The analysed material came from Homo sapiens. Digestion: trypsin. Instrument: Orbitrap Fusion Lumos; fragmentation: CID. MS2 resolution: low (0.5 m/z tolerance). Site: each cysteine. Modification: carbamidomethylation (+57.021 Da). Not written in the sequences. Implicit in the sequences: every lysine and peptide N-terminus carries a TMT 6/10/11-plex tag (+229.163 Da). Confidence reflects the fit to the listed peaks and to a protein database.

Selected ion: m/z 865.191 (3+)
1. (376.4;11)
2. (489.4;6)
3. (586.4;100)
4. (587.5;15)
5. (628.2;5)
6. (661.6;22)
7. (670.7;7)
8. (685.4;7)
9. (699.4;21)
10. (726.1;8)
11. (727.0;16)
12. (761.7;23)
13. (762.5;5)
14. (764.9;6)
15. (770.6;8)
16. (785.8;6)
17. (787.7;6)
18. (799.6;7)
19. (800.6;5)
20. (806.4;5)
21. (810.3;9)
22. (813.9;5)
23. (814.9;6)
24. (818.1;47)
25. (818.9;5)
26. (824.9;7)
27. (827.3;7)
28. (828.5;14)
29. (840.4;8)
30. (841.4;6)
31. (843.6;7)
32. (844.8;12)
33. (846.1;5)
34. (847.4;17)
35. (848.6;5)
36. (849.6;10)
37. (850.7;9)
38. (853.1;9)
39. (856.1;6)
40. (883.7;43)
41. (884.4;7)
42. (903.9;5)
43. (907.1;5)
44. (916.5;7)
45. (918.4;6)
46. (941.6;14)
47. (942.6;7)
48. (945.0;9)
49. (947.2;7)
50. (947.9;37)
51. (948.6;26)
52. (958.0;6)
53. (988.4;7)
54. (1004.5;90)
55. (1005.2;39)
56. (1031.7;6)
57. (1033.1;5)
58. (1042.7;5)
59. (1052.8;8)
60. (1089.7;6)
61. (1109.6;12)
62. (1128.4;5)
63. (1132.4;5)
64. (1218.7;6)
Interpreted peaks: y1 +K (376.4), y2 +L (489.4), y3 +P (586.4), y4 +I (699.4), y5 +E (828.5), y6 +I (941.6), y16(2+) (1033.1), b6 (843.6), b11(2+) (727.0), b12(2+) +S (770.6), b14(2+) +LI (883.7), b15(2+) +E (947.9), b16(2+) +I (1004.5), b18(2+) +PL (1109.6), b10-H2O(2+) (661.6), b12-H2O(2+) (761.7), b13-H2O(2+) (818.1), y3 iso1 (587.5), y6 iso1 (942.6)
Candidate: SLVVSQFTTFLSLIEIPLK (prob. 0.99)
Theoretical neutral mass: 2592.5548 Da
Share of listed intensity explained: 58%
Cleavages seen: 10 of 18
Protein match: Helicase-like transcription factor (HLTF, Q14527)
Protein positions: 854-872
Protein's organism: Homo sapiens
Order not fixed by the main ion series: S1-V3, V4-Q6, F7-L11